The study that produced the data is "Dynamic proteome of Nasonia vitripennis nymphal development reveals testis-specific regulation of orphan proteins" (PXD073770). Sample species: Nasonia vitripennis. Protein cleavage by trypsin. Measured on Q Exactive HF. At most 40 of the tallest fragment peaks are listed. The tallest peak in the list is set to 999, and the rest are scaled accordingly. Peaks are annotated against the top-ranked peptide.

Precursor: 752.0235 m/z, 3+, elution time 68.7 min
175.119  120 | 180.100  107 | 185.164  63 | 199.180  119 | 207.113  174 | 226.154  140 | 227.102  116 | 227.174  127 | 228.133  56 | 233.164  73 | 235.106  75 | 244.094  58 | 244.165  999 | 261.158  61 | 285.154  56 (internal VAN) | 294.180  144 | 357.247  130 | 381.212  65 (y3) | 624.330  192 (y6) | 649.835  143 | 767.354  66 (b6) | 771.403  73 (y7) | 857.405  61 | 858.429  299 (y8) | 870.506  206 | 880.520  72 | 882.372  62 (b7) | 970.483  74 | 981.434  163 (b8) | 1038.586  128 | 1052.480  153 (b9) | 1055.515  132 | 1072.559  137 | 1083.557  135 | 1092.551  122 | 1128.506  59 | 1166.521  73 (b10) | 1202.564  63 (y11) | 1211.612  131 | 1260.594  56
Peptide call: FGYYHVDVANTESFTAAYAK
Certainty: good
Formula: C105H144N24O32 | Theoretical neutral mass: 2253.0378 Da | Precursor error: +4.8 ppm | Cleavages seen: 9 of 19 | Protein's organism: Nasonia vitripennis | Order not shown by the fragments: F1-V6, T11-E12, T15-A17, Y18-K20